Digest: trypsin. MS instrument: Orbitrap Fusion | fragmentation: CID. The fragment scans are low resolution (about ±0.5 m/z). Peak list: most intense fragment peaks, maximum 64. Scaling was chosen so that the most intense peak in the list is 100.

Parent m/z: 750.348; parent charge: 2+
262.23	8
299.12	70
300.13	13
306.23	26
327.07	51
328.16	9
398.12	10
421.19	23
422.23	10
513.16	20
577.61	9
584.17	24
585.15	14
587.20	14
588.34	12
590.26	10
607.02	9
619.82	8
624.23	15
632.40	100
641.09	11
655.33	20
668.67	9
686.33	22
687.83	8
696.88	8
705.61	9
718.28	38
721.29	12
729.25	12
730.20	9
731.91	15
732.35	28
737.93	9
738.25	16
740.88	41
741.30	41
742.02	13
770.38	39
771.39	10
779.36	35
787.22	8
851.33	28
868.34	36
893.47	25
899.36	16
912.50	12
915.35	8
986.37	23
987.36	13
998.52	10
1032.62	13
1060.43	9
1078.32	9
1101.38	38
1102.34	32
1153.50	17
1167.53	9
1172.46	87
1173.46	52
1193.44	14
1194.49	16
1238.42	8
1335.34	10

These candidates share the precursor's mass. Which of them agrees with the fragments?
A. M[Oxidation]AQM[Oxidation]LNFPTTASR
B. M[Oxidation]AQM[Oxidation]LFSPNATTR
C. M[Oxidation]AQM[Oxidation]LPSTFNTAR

Answer: A, M[Oxidation]AQM[Oxidation]LNFPTTASR. The counts of b and y ions that match are 12 for A, 5 for B and 5 for C.

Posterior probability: 0.99
Matched peaks:
* 262.23 = y2
* 590.26 = b5-NH3
* 632.40 = y6
* 721.29 = b6
* 741.30 = prec-H2O(2+)
* 779.36 = y7
* 851.33 = b7-NH3
* 868.34 = b7
* 893.47 = y8
* 1153.50 = y10
* 1167.53 = b10
* 1238.42 = b11